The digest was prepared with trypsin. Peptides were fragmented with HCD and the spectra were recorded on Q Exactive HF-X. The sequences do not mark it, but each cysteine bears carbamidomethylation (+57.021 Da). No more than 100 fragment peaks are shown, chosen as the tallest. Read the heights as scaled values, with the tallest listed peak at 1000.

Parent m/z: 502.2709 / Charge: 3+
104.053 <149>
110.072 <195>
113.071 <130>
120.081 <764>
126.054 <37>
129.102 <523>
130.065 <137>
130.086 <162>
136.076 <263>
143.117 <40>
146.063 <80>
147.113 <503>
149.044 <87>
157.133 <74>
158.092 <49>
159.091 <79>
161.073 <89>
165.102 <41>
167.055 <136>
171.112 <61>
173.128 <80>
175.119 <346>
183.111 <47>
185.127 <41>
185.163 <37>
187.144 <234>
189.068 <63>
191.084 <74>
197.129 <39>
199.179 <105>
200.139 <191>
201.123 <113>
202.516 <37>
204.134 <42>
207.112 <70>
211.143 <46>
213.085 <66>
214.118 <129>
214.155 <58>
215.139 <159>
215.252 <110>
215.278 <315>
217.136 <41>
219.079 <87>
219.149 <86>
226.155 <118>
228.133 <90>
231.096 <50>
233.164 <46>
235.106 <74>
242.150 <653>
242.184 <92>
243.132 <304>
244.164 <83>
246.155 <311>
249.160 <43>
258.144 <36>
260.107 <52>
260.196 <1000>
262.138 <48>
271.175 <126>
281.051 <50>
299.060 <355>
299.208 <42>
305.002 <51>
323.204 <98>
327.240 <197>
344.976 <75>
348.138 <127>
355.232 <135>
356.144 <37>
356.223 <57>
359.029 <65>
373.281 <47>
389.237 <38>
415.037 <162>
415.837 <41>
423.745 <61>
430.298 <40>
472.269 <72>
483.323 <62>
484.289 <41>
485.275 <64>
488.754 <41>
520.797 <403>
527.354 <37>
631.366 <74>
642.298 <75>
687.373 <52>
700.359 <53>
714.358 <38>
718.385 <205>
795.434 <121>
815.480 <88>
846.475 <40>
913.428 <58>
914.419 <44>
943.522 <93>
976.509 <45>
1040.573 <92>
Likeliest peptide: MSFVPPKPLFDAR
Match probability: 0.99
Alternative assignments: none in contention
Modifications: none
Chemical formula: C71H109N17O17S
Monoisotopic mass: 1503.7908 Da
Intensity explained: 24%
Backbone bonds with an ion: 8 of 12
Peak annotations:
y(1): 175.119
y(2): 246.155
y(6): 718.385
y(7): 846.475
y(7)²⁺: 423.745
y(8): 943.522
y(8)²⁺: 472.269
y(9): 1040.573
y(9)²⁺: 520.797
y(12)²⁺: 687.373
b(2): 219.079
y(1)-NH3: 158.092
b(3)-H2O: 348.138
a(2): 191.084
int PPK: 323.204
imm(M): 104.053
imm(F): 120.081